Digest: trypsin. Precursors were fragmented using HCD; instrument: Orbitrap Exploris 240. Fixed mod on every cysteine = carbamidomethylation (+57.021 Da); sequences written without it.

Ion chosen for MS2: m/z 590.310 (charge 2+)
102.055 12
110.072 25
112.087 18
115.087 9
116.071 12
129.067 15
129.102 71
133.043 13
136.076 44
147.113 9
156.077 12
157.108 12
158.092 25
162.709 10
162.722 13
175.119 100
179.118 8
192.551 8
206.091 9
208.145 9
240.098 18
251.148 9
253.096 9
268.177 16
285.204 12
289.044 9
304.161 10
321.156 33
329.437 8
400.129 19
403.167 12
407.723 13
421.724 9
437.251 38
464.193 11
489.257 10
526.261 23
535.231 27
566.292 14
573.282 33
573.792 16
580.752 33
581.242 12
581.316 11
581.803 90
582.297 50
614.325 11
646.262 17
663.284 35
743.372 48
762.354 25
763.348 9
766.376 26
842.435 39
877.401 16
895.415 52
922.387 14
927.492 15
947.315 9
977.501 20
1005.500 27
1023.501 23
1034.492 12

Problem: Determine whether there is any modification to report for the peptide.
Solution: No modifications to list.

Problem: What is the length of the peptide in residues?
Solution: 9 residues in total.

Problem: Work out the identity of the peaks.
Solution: {"y1": 175.119, "y3": 437.251, "y4": 566.292, "y6": 766.376, "y7": 895.415, "y8^2": 526.261, "b2": 285.204, "b5": 614.325, "b6": 743.372, "b7": 842.435, "b7^2": 421.724, "b8": 1005.500, "y1-H2O": 157.108, "y1-NH3": 158.092, "y2-NH3": 321.156, "y7-H2O": 877.401, "y8-NH3": 1034.492, "b2-NH3": 268.177, "a8": 977.501, "precursor-NH3^2": 581.803, "immonium E": 102.055, "immonium R-NH3": 112.087, "immonium Y": 136.076}

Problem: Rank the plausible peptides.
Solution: KREAEEVYR, 0.99

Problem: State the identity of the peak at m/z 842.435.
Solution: That peak, m/z 842.435, is b7: the first 7 residues (KREAEEV), charge 1+.

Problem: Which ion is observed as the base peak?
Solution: Ion y1 is the peak at m/z 175.119: the last residue (R), charge 1+.